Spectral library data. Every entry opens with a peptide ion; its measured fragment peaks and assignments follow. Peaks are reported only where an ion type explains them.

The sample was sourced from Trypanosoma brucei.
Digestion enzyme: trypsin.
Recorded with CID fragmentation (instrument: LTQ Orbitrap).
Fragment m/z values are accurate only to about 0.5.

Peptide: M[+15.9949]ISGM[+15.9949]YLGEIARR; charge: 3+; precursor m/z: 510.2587
ion at 233.00, 9 "a2";
ion at 261.16, 3 "b2";
ion at 351.40, 3 "y6²⁺";
ion at 407.87, 3 "y7²⁺";
ion at 489.12, 67 "y8²⁺";
ion at 591.48, 12 "y10²⁺";
ion at 635.06, 100 "y11²⁺";
ion at 691.48, 6 "y12²⁺"
Assignment confidence: confident

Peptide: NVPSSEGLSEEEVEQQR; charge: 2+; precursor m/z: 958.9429
ion at 560.55, 4 "y4";
ion at 659.59, 4 "y5";
ion at 784.37, 4 "b8";
ion at 852.52, 100 "y15²⁺";
ion at 871.42, 3 "b9";
ion at 1046.73, 3 "y8";
ion at 1133.67, 10 "y9";
ion at 1246.68, 5 "y10";
ion at 1258.51, 2 "b12";
ion at 1303.56, 6 "y11";
ion at 1432.80, 3 "y12";
ion at 1703.78, 5 "y15";
ion at 1742.73, 3 "b16"
Assignment confidence: confident